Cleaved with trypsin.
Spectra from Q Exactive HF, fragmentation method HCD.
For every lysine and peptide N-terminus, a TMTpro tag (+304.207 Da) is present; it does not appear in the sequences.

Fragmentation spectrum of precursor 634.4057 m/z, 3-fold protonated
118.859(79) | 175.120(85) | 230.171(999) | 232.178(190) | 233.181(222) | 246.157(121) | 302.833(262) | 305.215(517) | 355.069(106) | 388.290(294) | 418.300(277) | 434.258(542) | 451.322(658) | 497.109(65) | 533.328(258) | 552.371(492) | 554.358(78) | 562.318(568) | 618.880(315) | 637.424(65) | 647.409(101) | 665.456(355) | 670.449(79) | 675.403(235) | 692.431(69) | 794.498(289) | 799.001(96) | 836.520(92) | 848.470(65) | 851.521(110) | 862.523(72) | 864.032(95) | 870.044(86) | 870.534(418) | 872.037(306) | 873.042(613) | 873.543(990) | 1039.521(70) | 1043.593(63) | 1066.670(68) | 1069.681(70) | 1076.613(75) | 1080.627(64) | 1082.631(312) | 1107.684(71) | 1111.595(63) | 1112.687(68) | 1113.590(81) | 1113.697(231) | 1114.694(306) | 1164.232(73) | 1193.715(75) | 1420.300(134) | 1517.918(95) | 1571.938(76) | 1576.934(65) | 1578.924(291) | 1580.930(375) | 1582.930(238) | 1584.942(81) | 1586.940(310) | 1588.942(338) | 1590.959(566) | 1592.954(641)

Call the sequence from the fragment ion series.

The precursor at m/z 634.4057 with charge 3+ has a neutral mass of 1900.195 Da.

The y-ion series, read from the C-terminus, with a start of 19.018 (water plus a proton):
y1 451.322: +432.304 = K(+304.21)
y2 552.371: +101.049 = T
y3 665.456: +113.085 = L/I
y4 794.498: +129.042 = E
How far from the last y ion to MH+? 1106.70 = a gap that this step does not resolve

b ladder (N-terminus first), start = proton (1.007):
b1 434.258: +433.251 = E with the terminal +304.21
b2 562.318: +128.060 = Q
b3 675.403: +113.085 = L/I

Given the precursor mass, the b ion at 675.403 and the y ion at 794.498 break bonds that are 432.31 apart: K(+304.21)

The matched peptide is EQLKELTK, calculated mass 1900.181 Da. These steps cannot tell L from I.

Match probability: 0.99
Peak identities:
mz,ion
305.22,whole tag
434.26,b1
451.32,y1
552.37,y2
554.36,b4^2
562.32,b2
618.88,b5^2
647.41,a3
665.46,y3
670.45,y6^2
675.40,b3
794.50,y4